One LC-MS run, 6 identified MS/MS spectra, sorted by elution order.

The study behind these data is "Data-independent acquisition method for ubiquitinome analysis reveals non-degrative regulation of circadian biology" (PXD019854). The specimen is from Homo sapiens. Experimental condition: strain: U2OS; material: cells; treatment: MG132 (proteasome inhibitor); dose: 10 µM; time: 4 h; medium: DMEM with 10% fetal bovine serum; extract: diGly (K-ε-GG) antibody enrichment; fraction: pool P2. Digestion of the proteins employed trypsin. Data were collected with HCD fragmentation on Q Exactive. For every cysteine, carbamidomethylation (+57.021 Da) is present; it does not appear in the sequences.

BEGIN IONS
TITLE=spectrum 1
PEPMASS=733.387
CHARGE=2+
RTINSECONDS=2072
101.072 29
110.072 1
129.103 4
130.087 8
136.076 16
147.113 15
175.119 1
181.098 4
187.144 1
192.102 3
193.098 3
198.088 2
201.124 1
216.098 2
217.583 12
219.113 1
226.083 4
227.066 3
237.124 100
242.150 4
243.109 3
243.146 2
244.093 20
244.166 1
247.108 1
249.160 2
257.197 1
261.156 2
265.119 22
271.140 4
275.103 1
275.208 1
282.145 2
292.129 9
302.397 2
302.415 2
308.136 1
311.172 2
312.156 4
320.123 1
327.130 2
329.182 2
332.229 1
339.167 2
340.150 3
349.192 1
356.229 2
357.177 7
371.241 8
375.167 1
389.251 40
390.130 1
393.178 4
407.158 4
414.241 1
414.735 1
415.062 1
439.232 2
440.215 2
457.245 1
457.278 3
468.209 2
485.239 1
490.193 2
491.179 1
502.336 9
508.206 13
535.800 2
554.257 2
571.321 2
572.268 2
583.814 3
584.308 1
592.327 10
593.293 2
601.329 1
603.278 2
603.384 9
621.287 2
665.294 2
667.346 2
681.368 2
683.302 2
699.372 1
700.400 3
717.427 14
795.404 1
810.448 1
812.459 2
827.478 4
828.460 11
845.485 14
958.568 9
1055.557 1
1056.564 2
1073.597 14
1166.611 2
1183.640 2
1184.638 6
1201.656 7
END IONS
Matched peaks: y1 147.113, y2 389.251, y3 502.336, y4 603.384, y5 717.427, y6 845.485, y7 958.568, y8 1073.597, y9 1201.656, y9++ 601.329, b2 265.119, b3 393.178, b4 508.206, b5 621.287, y1-H2O 129.103, y1-NH3 130.087, y2-H2O 371.241, y5-NH3 700.400, y6-H2O 827.478, y6-NH3 828.460, y6-H2O++ 414.241, y6-NH3++ 414.735, y8-NH3 1056.564, y9-H2O 1183.640, y9-NH3 1184.638, y9-H2O++ 592.327, b2-H2O 247.108, b3-H2O 375.167, b4-H2O 490.193, b4-NH3 491.179, b5-H2O 603.278, a2 237.124, a5 593.293, int. NT-H2O 198.088, int. NT 216.098, int. IQ 242.150, int. QN 243.109, int. QD 244.093, int. YQ 292.129, int. NTI-H2O 311.172, int. NTI 329.182, int. IK(+114.04) 356.229, int. QDI 357.177, int. YQD 407.158, int. IQNT 457.245, int. TIK(+114.04) 457.278, int. QDIQ 485.239, int. NTIK(+114.04) 571.321, imm. Q 101.072, imm. Y 136.076
Suggested sequence: TYQDIQNTIK(+114.04)K
Assignment confidence: confident

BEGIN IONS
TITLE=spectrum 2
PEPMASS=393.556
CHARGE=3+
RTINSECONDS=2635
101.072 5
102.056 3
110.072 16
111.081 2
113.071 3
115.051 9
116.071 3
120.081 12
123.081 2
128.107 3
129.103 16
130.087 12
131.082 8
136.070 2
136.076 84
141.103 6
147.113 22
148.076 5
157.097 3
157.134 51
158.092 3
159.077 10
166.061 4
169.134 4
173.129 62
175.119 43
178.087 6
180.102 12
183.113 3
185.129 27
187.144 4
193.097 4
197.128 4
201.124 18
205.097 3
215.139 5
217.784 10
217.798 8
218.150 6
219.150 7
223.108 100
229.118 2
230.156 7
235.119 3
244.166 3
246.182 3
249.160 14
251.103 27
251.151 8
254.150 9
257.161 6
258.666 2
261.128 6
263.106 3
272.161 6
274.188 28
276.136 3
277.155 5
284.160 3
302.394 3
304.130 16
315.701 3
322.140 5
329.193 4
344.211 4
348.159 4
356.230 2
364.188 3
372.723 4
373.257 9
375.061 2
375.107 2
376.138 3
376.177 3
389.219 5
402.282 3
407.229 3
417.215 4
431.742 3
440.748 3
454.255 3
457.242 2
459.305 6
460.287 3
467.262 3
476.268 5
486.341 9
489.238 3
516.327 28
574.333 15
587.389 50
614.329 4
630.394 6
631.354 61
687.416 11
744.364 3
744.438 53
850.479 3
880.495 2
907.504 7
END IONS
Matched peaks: y1 175.119, y2 274.188, y3 516.327, y3++ 258.666, y4 631.354, y5 744.438, y5++ 372.723, y6 907.504, y6++ 454.255, b2 185.129, b3 272.161, y1-NH3 158.092, y2-NH3 257.161, y4-NH3 614.329, b3-H2O 254.150, b4-H2O 417.215, a2 157.134, a3 244.166, int. ASY-H2O 304.130, int. ASY 322.140, int. SYL 364.188, int. DK(+114.04)V 457.242, imm. Y 136.076
Suggested sequence: LASYLDK(+114.04)VR
Assignment confidence: confident

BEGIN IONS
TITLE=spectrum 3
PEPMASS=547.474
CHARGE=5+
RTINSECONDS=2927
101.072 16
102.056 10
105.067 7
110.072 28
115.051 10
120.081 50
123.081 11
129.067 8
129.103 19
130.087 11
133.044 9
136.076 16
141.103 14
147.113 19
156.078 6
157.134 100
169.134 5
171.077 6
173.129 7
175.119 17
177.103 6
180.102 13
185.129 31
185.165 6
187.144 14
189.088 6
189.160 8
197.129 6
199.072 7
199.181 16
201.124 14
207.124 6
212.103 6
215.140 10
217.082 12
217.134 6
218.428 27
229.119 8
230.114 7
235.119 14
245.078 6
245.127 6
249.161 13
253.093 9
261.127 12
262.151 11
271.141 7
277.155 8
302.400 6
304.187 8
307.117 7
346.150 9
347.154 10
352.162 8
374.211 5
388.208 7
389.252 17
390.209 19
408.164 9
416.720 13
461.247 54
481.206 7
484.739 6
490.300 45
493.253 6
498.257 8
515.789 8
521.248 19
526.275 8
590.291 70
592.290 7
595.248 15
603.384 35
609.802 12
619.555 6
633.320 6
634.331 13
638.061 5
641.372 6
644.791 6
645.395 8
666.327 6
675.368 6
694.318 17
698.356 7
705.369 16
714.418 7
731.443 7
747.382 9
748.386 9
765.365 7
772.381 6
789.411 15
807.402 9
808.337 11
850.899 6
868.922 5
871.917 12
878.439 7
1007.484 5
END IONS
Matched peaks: y1 175.119, y2 262.151, y3 390.209, y4 461.247, y5 590.291, y6++ 416.720, y13++ 748.386, y15++ 871.917, b2 185.129, b8 878.439, y2-NH3 245.127, a2 157.134, int. VDH 352.162, int. VDHE 481.206, imm. Q 101.072, imm. E 102.056, imm. H 110.072, imm. C(cam) 133.044
Suggested sequence: ALVDHENVISCPHLGASTK(+114.04)EAQSR
Assignment confidence: probable

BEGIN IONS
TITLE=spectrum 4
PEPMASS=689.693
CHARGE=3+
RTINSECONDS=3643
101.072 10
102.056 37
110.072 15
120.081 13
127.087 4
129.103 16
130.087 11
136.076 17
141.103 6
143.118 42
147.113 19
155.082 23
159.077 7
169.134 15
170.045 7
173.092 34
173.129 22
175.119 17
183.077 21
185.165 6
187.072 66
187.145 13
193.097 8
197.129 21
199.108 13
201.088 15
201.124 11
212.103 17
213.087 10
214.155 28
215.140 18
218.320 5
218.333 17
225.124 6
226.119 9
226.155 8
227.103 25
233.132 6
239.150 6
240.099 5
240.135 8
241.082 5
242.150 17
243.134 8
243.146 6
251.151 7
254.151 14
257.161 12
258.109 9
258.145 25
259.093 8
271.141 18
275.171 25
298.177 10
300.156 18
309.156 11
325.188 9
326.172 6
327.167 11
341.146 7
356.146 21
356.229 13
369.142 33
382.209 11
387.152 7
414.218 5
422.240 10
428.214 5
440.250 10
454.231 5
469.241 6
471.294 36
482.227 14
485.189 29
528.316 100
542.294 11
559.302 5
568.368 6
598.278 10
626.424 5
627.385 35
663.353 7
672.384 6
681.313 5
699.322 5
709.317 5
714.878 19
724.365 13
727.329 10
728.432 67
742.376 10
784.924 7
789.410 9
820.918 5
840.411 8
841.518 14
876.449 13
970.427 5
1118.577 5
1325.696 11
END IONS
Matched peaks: y1 147.113, y2 275.171, y4 471.294, y5 528.316, y6 627.385, y7 728.432, y8 841.518, y12 1325.696, y12++ 663.353, b2 201.088, b3 258.109, b4 387.152, b6 742.376, y1-H2O 129.103, y1-NH3 130.087, y2-H2O 257.161, y2-NH3 258.145, y3-H2O 356.229, b2-H2O 183.077, b3-H2O 240.099, b4-H2O 369.142, b5-H2O 482.227, b6-H2O 724.365, a1 102.056, a2 173.092, int. VGP 254.151, int. GEL 300.156, int. PVQ 325.188, int. PEE 356.146, int. GPVQ 382.209, int. K(+114.04)PE 469.241, int. PEEE 485.189, int. GELK(+114.04) 542.294, int. PEEEI 598.278, int. PEEEIT 699.322, imm. Q 101.072
Suggested sequence: EAGELK(+114.04)PEEEITVGPVQK
Assignment confidence: confident

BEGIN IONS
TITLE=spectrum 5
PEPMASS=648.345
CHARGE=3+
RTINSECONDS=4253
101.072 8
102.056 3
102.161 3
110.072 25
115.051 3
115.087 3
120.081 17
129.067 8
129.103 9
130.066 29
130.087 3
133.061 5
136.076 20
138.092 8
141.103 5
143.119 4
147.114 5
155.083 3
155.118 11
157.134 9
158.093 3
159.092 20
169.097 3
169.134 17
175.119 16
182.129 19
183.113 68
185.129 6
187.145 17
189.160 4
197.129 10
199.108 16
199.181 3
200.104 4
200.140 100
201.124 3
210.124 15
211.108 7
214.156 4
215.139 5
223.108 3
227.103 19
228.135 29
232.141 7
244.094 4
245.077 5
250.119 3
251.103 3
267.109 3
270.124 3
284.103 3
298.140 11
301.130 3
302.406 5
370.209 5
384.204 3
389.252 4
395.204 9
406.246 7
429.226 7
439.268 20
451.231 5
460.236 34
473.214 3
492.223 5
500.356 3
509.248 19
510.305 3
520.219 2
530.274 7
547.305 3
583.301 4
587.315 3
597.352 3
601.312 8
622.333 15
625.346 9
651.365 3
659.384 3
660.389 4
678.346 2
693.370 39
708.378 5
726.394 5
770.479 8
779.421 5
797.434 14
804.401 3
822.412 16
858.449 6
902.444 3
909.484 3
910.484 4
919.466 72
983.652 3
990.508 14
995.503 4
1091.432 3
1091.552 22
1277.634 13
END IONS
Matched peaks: y1 175.119, y2 232.141, y3 395.204, y4 509.248, y5 622.333, y6 693.370, y7 822.412, y8 919.466, y8++ 460.236, y9 990.508, y10 1091.552, y11 1277.634, y14++ 858.449, b2 228.135, y1-NH3 158.093, y4-NH3 492.223, y7-H2O 804.401, y8-NH3 902.444, y8-H2O++ 451.231, b2-H2O 210.124, b2-NH3 211.108, b4-H2O 406.246, a1 101.072, a2 200.140, int. AP-CO 141.103, int. AL-CO 157.134, int. AP 169.097, int. VP-CO 169.134, int. AL 185.129, int. VP 197.129, int. PE-CO 199.108, int. PE 227.103, int. APE 298.140, int. K(+114.04)W 429.226, int. PVK(+114.04) 439.268, int. K(+114.04)WT 530.274, int. K(+114.04)WTA 601.312, int. PVK(+114.04)W 625.346, int. PVK(+114.04)WT 726.394, int. PVK(+114.04)WTA 797.434, imm. E 102.056, imm. Y 136.076, imm. W 159.092
Suggested sequence: QVPVK(+114.04)WTAPEALNYGR
Assignment confidence: confident

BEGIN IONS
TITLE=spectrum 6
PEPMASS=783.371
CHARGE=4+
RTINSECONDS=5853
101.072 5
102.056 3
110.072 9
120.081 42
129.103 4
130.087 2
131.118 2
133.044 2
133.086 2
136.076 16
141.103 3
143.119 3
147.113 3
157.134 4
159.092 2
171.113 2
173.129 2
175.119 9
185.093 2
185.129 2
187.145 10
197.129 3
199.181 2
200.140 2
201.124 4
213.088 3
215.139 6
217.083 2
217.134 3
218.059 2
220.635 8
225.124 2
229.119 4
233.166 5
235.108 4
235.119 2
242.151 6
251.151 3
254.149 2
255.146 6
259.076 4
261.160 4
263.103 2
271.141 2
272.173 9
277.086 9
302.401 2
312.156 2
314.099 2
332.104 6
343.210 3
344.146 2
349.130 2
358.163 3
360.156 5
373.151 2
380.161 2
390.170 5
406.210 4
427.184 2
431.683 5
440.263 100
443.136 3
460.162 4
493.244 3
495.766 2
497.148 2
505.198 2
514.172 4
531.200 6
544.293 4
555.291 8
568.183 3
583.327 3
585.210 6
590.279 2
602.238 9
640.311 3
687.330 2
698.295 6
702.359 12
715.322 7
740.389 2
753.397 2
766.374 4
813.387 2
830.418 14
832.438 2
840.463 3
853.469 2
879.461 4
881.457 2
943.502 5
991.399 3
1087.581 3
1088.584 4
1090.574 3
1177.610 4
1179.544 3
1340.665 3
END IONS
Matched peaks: y1 175.119, y2 272.173, y3 343.210, y4 440.263, y4++ 220.635, y5 555.291, y6 702.359, y7 830.418, y8 943.502, y9 1090.574, y10 1177.610, y11 1340.665, b2 218.059, b3 332.104, b4 460.162, b5 531.200, b6 602.238, b7 715.322, b9 991.399, y2-NH3 255.146, y7-NH3 813.387, b4-NH3 443.136, b5-NH3 514.172, b6-NH3 585.210, b7-NH3 698.295, a1 133.044, a7 687.330, int. AI-CO 157.134, int. DP-CO 185.093, int. AI 185.129, int. TL-CO 187.145, int. TL-H2O 197.129, int. LD-CO 201.124, int. DP 213.088, int. TL 215.139, int. DT 217.083, int. LD 229.119, int. FL-CO 233.166, int. SF 235.108, int. LQ 242.151, int. M(+15.99)E-H2O 259.076, int. FL 261.160, int. FD 263.103, int. QAA 271.141, int. M(+15.99)E 277.086, int. LDD 344.146, int. ELD 358.163, int. FDP 360.156, int. IM(+15.99)E 390.170, int. K(+114.04)Y 406.210, int. K(+114.04)YS 493.244, int. M(+15.99)ELD 505.198, int. K(+114.04)YSF 640.311, imm. Q 101.072, imm. E 102.056, imm. F 120.081, imm. Y 136.076
Suggested sequence: CGNQAAIM(+15.99)ELDDTLK(+114.04)YSFLQFDPAPR
Assignment confidence: confident